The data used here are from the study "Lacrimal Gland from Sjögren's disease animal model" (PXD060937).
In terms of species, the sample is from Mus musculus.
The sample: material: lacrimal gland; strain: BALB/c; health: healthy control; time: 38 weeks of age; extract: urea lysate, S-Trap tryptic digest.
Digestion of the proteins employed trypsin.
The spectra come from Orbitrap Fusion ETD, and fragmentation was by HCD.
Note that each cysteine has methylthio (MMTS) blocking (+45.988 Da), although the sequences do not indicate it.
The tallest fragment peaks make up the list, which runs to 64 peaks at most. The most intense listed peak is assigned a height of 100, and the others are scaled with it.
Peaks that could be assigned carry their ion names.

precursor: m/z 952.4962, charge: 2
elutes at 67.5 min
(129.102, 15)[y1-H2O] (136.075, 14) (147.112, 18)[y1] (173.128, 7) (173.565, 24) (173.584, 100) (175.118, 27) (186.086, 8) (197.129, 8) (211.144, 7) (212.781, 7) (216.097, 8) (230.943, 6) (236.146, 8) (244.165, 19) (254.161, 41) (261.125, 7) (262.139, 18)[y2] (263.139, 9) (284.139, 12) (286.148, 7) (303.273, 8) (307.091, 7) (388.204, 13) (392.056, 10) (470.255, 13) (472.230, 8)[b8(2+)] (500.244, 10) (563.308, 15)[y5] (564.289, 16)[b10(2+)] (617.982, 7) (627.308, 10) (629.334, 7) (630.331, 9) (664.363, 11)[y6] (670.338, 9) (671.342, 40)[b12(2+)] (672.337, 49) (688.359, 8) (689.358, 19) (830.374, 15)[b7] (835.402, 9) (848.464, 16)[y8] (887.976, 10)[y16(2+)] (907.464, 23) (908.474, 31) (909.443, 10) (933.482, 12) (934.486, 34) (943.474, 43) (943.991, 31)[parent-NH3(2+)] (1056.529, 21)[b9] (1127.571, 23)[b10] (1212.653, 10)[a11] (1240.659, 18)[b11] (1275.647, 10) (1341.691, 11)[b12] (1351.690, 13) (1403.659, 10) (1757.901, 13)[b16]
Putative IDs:
1. ESEREQAILALTSTLDK	very likely, 90%
PTMs: none
Elemental formula: C80H138N22O31
Monoisotopic mass: 1902.9898 Da
Explained intensity: 31%
Protein: Protein OS-9 (Os9, Q8K2C7)
Position in protein: 488-504
Taxon: Mus musculus
Residues the ladder does not order: S2-A7, S13-L15